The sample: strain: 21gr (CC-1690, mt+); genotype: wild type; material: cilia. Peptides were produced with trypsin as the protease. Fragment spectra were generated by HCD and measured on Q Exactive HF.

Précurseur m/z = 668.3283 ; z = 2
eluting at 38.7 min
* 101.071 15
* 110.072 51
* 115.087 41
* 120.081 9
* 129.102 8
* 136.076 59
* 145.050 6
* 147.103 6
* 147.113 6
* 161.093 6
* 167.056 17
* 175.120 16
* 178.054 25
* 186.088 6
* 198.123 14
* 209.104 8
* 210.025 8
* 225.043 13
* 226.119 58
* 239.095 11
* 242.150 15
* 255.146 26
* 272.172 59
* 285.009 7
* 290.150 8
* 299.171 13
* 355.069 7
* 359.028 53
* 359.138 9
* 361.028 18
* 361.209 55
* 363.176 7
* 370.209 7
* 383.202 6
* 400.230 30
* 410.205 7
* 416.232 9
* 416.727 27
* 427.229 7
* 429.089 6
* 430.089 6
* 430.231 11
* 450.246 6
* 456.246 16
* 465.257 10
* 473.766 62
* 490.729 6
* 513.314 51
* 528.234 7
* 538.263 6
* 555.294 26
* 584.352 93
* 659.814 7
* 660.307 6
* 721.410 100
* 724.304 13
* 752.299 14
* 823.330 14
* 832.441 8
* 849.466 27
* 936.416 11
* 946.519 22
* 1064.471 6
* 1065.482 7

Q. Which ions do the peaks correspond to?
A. 175.120 -> y1; 272.172 -> y2; 400.230 -> y3; 513.314 -> y4; 584.352 -> y5; 721.410 -> y6; 361.209 -> y6++; 849.466 -> y7; 946.519 -> y8; 473.766 -> y8++; 555.294 -> y9++; 752.299 -> b6; 823.330 -> b7; 936.416 -> b8; 1064.471 -> b9; 255.146 -> y2-NH3; 383.202 -> y3-NH3; 832.441 -> y7-NH3; 416.727 -> y7-NH3++; 465.257 -> y8-NH3++; 724.304 -> a6; 659.814 -> p-NH3++; 198.123 -> int PQ-CO; 209.104 -> int HA; 226.119 -> int PQ; 242.150 -> int LQ; 363.176 -> int PQH; 450.246 -> int QHAL; 101.071 -> imm(Q); 110.072 -> imm(H); 136.076 -> imm(Y); 1065.482 -> b9 isotope

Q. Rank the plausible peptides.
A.
  (-17.03)-QDYPQHALQPR (very high, 99%)